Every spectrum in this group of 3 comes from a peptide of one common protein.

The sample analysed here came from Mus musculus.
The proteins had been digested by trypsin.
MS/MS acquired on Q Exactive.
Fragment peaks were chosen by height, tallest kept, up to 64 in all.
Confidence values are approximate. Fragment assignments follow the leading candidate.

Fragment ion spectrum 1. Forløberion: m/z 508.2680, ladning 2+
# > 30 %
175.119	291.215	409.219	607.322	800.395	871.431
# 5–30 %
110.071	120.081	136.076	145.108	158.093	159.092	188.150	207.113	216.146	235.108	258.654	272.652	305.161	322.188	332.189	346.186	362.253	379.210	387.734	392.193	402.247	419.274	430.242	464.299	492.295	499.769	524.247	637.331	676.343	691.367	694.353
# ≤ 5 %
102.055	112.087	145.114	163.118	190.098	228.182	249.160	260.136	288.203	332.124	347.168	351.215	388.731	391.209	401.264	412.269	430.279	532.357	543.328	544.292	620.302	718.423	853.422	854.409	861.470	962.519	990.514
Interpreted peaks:
* 175.119 = y1 +R
* 322.188 = y2 +F
* 409.219 = y3 +S
* 524.247 = y4 +D
* 637.331 = y5 +I
* 800.395 = y6 +Y
* 216.146 = b1 +[iTRAQ4plex]-A
* 379.210 = b2 +Y
* 492.295 = b3 +I
* 607.322 = b4 +D
* 694.353 = b5 +S
* 158.093 = y1-NH3
* 305.161 = y2-NH3
* 391.209 = y3-H2O
* 392.193 = y3-NH3
* 620.302 = y5-NH3
* 676.343 = b5-H2O
* 188.150 = a1
* 351.215 = a2
* 464.299 = a3
* 207.113 = int(SF-CO)
* 235.108 = int(SF)
* 112.087 = imm(R-NH3)
* 120.081 = imm(F)
* 136.076 = imm(Y)
* 145.108 = cleaved tag
Peptide: [iTRAQ4plex]-AYIDSFR
Estimated probability: 99%
Also possible: n/a

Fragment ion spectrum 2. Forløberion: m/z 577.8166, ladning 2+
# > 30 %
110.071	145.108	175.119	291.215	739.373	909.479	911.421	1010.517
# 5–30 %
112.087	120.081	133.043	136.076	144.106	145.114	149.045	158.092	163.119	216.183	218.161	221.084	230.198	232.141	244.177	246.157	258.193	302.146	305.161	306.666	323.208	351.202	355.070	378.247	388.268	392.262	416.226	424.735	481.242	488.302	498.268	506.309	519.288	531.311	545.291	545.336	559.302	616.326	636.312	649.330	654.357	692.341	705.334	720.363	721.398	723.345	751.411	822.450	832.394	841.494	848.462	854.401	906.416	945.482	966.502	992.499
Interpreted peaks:
* 175.119 = y1 +R
* 506.309 = y4 +AIF
* 721.398 = y6 +SQ
* 822.450 = y7 +T
* 909.479 = y8 +S
* 246.157 = b1 +[iTRAQ4plex]-T
* 649.330 = b5
* 720.363 = b6 +A
* 158.092 = y1-NH3
* 305.161 = y2-NH3
* 488.302 = y4-H2O
* 416.226 = b3-H2O
* 218.161 = a1
* 112.087 = imm(R-NH3)
* 120.081 = imm(F)
* 145.108 = cleaved tag
Peptide: [iTRAQ4plex]-TSTSQAIFR
Estimated probability: 99%
Also possible: n/a

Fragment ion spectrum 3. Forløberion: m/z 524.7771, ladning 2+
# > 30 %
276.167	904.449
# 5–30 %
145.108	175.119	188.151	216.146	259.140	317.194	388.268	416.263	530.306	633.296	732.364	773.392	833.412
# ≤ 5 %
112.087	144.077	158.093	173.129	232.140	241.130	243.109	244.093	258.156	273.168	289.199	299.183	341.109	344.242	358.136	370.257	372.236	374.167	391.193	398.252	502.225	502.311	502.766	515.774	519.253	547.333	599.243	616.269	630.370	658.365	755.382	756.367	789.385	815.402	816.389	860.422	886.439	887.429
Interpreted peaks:
* 175.119 = y1 +R
* 276.167 = y2 +T
* 391.193 = y3 +D
* 519.253 = y4 +Q
* 633.296 = y5 +N
* 732.364 = y6 +V
* 833.412 = y7 +T
* 216.146 = b1 +[iTRAQ4plex]-A
* 317.194 = b2 +T
* 416.263 = b3 +V
* 530.306 = b4 +N
* 658.365 = b5 +Q
* 773.392 = b6 +D
* 158.093 = y1-NH3
* 258.156 = y2-H2O
* 259.140 = y2-NH3
* 374.167 = y3-NH3
* 502.225 = y4-NH3
* 616.269 = y5-NH3
* 815.402 = y7-H2O
* 816.389 = y7-NH3
* 299.183 = b2-H2O
* 398.252 = b3-H2O
* 755.382 = b6-H2O
* 756.367 = b6-NH3
* 188.151 = a1
* 289.199 = a2
* 388.268 = a3
* 502.311 = a4
* 630.370 = a5
* 515.774 = prec-H2O 2+
* 243.109 = int(NQ)
* 244.093 = int(QD)
* 358.136 = int(NQD)
* 112.087 = imm(R-NH3)
* 145.108 = cleaved tag
Peptide: [iTRAQ4plex]-ATVNQDTR
Estimated probability: 99%
Also possible: n/a

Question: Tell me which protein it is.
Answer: Aspartate--tRNA ligase, cytoplasmic (Dars1, Q922B2).

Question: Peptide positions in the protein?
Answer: ATVNQDTR (172-179), TSTSQAIFR (189-197), AYIDSFR (454-460).

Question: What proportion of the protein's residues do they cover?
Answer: Together they cover 24 out of 501 residues (5%).